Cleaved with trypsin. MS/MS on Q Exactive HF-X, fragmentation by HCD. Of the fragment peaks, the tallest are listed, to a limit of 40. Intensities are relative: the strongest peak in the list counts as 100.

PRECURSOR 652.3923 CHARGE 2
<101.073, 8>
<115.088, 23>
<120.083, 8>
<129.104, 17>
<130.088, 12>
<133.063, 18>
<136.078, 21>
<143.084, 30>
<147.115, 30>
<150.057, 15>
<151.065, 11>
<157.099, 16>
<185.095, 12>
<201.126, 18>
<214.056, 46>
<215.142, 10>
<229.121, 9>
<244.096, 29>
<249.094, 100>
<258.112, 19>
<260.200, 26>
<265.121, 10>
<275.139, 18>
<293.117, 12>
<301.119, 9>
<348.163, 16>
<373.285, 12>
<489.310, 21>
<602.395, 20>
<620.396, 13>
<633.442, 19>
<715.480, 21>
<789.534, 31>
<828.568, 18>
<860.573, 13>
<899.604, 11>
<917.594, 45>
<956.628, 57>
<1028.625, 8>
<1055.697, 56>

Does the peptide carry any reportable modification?
Yes. Modification(s): oxidation on M2.

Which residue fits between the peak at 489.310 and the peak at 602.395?
The gap is 113.085, which matches leucine or isoleucine (L/I), residue mass 113.084.

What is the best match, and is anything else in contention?
TM(+15.99)VGALLLGATLK
Chance of being right: 90%
Close rivals: none

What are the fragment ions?
129.10 = y1-H2O, 130.09 = y1-NH3, 147.12 = y1, 157.10 = VG internal, 185.10 = b2-CH4SO, 215.14 = TL internal, 249.09 = b2, 260.20 = y2, 348.16 = b3, 489.31 = y5, 602.40 = y6, 620.40 = precursor-CH4SO++, 715.48 = y7, 828.57 = y8, 899.60 = y9, 956.63 = y10, 1055.70 = y11